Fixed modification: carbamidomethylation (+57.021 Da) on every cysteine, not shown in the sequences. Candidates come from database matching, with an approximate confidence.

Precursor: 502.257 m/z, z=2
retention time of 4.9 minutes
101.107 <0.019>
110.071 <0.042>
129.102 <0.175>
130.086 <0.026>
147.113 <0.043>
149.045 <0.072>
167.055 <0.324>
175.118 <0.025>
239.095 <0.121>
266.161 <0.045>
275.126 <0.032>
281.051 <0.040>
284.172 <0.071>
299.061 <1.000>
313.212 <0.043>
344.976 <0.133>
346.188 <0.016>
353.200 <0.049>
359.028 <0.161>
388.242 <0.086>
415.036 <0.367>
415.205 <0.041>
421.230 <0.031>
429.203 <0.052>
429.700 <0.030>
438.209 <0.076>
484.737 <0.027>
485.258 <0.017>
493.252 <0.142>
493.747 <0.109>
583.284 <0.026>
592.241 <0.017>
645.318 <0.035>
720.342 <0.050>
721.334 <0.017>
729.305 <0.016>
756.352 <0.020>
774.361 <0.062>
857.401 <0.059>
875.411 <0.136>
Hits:
- KTESHHHK [99%]
Modifications: none; Theoretical neutral mass: 1002.4995 Da; Intensity explained: 32%; Cleavages seen: 6 of 7; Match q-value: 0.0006; Neutral mass: 1002.499 Da
Fragment assignments: 147.113 y(1); 284.172 y(2); 421.230 y(3); 645.318 y(5); 774.361 y(6); 875.411 y(7); 438.209 y(7)++; 583.284 b(5); 720.342 b(6); 857.401 b(7); 429.203 b(7)++; 129.102 y(1)-H2O; 130.086 y(1)-NH3; 266.161 y(2)-H2O; 756.352 y(6)-H2O; 429.700 y(7)-NH3++; 101.107 a(1); 493.252 p-H2O++; 493.747 p-NH3++; 110.071 imm(H)

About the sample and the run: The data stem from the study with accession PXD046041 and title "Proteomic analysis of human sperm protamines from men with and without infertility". Sample species: Homo sapiens. Enzyme: trypsin. Instrument = Orbitrap Fusion Lumos.